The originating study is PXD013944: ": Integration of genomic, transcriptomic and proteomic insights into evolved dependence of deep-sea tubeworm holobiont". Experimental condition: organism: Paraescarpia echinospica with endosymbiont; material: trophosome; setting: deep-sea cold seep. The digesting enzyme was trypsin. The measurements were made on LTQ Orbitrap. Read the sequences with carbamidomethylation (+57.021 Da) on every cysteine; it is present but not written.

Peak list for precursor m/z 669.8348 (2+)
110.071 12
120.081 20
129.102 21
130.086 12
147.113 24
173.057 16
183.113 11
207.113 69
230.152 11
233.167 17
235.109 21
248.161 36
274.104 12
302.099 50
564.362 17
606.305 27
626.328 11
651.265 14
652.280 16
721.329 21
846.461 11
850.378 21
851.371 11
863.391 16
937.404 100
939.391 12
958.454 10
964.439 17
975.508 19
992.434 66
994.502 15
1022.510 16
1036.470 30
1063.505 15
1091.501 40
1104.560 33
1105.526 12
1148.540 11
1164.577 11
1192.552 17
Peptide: SFEEVRDEVTK
How sure: secure, 99%
Modifications: none; Formula: C57H91N15O22; Intensity explained: 47%; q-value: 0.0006
Assigned peaks:
110.071 12 unassigned
120.081 20 imm F
129.102 21 y1-H2O+
130.086 12 y1-NH3+
147.113 24 y1+
173.057 16 unassigned
183.113 11 unassigned
207.113 69 a2+
230.152 11 y2-H2O+
233.167 17 unassigned
235.109 21 b2+
248.161 36 y2+
274.104 12 unassigned
302.099 50 unassigned
564.362 17 unassigned
606.305 27 unassigned
626.328 11 unassigned
651.265 14 unassigned
652.280 16 unassigned
721.329 21 unassigned
846.461 11 unassigned
850.378 21 unassigned
851.371 11 unassigned
863.391 16 b7+
937.404 100 unassigned
939.391 12 unassigned
958.454 10 unassigned
964.439 17 a8+
975.508 19 y8+
992.434 66 b8+
994.502 15 unassigned
1022.510 16 unassigned
1036.470 30 unassigned
1063.505 15 a9+
1091.501 40 b9+
1104.560 33 y9+
1105.526 12 unassigned
1148.540 11 unassigned
1164.577 11 unassigned
1192.552 17 b10+